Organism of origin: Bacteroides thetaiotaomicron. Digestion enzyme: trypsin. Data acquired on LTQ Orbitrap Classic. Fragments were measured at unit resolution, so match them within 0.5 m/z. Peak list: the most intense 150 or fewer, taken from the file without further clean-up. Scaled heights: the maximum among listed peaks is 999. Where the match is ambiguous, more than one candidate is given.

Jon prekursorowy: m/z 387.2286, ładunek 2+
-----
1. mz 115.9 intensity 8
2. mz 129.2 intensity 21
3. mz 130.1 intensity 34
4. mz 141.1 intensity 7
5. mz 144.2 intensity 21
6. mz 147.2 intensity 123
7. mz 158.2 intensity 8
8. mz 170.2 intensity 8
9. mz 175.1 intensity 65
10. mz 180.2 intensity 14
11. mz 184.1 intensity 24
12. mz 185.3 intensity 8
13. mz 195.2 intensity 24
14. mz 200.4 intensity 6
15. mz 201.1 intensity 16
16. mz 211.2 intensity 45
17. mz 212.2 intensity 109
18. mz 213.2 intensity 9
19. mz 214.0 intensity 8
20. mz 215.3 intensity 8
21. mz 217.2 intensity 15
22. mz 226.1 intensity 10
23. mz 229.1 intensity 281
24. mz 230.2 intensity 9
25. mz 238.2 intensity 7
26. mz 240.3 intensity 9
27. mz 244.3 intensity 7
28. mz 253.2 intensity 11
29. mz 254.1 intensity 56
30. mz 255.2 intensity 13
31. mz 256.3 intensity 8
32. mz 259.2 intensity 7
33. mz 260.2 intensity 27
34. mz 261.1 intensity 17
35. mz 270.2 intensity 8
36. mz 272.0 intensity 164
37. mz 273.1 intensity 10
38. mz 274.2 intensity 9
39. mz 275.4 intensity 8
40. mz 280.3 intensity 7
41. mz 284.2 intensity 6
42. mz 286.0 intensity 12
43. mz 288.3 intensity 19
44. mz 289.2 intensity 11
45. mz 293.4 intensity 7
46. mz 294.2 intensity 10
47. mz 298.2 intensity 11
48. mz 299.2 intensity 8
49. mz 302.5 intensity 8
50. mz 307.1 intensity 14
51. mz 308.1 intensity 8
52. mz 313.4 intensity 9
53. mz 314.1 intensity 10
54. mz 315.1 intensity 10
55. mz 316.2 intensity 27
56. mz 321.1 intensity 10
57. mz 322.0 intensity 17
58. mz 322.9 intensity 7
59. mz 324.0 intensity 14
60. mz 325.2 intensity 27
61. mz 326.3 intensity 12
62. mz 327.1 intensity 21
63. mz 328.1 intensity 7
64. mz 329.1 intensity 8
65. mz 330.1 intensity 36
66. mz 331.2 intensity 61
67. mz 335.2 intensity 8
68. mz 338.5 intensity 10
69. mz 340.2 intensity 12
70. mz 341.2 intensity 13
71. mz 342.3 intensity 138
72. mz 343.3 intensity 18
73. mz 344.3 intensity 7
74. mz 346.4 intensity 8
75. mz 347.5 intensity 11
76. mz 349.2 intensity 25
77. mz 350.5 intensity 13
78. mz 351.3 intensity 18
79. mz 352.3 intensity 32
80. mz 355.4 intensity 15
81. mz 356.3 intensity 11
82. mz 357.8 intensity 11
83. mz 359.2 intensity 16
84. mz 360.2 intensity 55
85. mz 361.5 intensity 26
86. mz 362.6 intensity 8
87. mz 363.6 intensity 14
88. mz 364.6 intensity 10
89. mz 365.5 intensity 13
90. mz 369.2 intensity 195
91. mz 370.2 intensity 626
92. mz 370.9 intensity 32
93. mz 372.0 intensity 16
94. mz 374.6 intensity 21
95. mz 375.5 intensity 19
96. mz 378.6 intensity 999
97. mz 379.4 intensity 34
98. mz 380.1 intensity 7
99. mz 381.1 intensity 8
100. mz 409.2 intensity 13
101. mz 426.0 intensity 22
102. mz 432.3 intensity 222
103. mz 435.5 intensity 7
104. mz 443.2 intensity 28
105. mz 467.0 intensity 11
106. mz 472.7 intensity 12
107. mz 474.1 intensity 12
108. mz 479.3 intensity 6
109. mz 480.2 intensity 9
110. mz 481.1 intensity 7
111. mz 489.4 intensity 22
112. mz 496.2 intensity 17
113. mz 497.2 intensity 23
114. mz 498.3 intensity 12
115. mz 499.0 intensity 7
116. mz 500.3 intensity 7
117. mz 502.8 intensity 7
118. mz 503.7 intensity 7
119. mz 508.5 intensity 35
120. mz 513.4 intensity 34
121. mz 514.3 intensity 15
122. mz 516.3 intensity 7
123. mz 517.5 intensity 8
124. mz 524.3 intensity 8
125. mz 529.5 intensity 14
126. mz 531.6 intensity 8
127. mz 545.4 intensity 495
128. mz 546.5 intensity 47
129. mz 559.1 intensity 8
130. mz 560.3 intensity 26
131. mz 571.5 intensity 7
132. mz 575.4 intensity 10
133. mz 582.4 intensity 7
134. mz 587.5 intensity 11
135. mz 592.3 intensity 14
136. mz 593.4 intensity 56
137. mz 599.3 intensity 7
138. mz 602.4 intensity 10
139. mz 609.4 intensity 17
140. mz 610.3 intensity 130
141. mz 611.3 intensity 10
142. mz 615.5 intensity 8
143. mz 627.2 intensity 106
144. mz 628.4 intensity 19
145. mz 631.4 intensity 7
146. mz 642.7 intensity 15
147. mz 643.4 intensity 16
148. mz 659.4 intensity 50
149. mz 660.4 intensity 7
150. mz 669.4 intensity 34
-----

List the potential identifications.
NNITAIK - high, 99%

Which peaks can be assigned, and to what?
129.2 is y1-18, 130.1 is y1-17, 147.2 is y1, 212.2 is b2-17, 229.1 is b2, 260.2 is y2, 325.2 is b3-17, 331.2 is y3, 342.3 is b3, 378.6 is p-18^2, 432.3 is y4, 443.2 is b4, 545.4 is y5, 546.5 is y5+i, 610.3 is b6-17, 611.3 is b6-17+i, 659.4 is y6, 660.4 is y6+i

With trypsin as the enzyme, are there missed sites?
It has none.

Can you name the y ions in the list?
y1, y2, y3, y4, y5 and y6.

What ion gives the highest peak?
For m/z 378.6, the assignment is p-18^2: the whole peptide after loss of water.